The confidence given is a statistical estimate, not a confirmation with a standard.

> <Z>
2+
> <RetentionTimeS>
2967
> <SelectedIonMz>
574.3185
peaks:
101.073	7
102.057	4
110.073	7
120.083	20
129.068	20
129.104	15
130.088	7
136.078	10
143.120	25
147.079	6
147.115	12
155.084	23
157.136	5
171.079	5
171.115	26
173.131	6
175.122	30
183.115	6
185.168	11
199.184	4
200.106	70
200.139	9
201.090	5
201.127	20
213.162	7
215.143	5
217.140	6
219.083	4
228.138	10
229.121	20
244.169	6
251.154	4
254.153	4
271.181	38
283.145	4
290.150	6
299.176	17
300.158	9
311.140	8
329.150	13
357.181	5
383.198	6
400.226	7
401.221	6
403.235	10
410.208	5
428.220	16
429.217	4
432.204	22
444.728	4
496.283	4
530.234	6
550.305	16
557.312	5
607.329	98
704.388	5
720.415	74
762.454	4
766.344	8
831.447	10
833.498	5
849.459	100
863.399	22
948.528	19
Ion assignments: 175.122 = y1 +R, 290.150 = y2 +D, 403.235 = y3 +I, 550.305 = y4 +F, 607.329 = y5 +G, 720.415 = y6 +I, 849.459 = y7 +E, 948.528 = y8 +V, 129.068 = b2 +AG, 200.106 = b3 +A, 299.176 = b4 +V, 428.220 = b5 +E, 831.447 = y7-H2O, 410.208 = b5-H2O, 101.073 = a2, 271.181 = a4, 400.226 = a5, 143.120 = int AV-CO, 171.115 = int AV, 201.127 = int VE-CO, 228.138 = int GAV, 229.121 = int VE, 300.158 = int AVE, 357.181 = int GAVE, 102.057 = imm(E), 120.083 = imm(F)
Top candidate: AGAVEIGFIDR
Posterior probability: 99%
Modifications: none | Calculated mass: 1146.6033 Da | Precursor mass error: +16.6 ppm | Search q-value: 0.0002 | Source protein: BMC domain-containing protein (eutS, A0A1D2KX41) | Protein positions: 67-77 | Species: Brochothrix thermosphacta | Neutral mass: 1146.622 Da | Order not shown by the fragments: A1-G2

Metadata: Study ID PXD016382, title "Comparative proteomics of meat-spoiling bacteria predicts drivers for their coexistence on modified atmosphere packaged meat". Experimental condition: material: bacterial cells; medium: meat simulation medium; time: exponential growth phase. Proteolysis: trypsin. Instrument = Q Exactive HF-X; fragmentation = HCD.